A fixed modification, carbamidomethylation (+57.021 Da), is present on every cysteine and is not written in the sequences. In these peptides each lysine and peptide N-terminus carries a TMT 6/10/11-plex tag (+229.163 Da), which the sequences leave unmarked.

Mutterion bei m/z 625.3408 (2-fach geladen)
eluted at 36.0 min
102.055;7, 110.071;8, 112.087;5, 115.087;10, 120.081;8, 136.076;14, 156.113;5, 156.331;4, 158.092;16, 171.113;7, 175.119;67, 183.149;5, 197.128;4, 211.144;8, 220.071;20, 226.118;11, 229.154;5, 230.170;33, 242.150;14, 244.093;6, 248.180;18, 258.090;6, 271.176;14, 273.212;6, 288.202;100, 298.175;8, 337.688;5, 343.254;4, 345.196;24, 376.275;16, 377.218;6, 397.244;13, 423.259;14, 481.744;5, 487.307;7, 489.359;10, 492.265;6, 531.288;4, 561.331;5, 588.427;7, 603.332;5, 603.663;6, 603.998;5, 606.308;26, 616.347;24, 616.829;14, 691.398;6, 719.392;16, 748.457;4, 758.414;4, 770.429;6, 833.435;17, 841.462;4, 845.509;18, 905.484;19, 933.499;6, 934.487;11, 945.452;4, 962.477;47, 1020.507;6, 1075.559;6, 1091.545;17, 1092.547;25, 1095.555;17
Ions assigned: 175.12 y1+ +R, 288.20 y2+ +L, 531.29 y4+ +NE, 758.41 y6+ +NI, 905.48 y7+ +F, 345.20 b1+ +D, 492.27 b2+ +F, 606.31 b3+ +N, 719.39 b4+ +I, 833.44 b5+ +N, 962.48 b6+ +E, 1075.56 b7+ +L, 158.09 y1-NH3+, 271.18 y2-NH3+, 945.45 b6-NH3+, 691.40 a4+, 934.49 a6+, 616.83 precursor-NH3++, 244.09 internal NE, 102.06 Imm-E, 112.09 Imm-R-NH3, 120.08 Imm-F, 230.17 tag ion
Call: DFNINELR, 0.99
Chemical formula: C52[13C]4H89N14[15N]O17
Backbone bonds with an ion: 7 of 7
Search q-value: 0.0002
Protein match: Amino acid ABC transporter ATP-binding protein (DQK91_12570, A0A6P1ZG54)
Protein positions: 71-78
Residues whose order the peaks leave open: none

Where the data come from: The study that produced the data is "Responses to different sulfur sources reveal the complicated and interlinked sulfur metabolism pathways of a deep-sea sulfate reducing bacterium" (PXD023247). Species of origin: Oceanidesulfovibrio marinus. Sample conditions: run type: fraction series; strain: CS1; material: cells. Peptides were generated by digestion with trypsin. Instrument = Q Exactive Plus; fragmentation = HCD.